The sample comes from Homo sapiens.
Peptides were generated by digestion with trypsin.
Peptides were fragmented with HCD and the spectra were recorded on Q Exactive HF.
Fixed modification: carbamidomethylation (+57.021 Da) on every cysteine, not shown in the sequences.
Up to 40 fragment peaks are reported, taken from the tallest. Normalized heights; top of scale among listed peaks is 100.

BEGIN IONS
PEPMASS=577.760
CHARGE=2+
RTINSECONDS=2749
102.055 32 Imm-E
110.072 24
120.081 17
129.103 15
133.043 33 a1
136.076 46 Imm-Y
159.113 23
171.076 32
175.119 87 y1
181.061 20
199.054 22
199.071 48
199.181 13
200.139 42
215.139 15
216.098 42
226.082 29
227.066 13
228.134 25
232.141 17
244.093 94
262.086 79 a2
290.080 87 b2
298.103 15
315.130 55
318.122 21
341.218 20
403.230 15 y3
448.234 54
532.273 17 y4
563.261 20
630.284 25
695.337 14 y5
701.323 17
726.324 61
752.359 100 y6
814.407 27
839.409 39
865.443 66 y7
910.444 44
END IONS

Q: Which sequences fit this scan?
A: CEIGYELDR
Assignment confidence: 0.99

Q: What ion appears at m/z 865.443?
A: That's y7 at m/z 865.443, in other words the last 7 residues (IGYELDR), charge 1+.

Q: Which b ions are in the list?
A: b2.

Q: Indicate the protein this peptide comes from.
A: Fibrillin-1 (FBN1, P35555), residues 1472 to 1480.

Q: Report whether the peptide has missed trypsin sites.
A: Missed cleavages: none.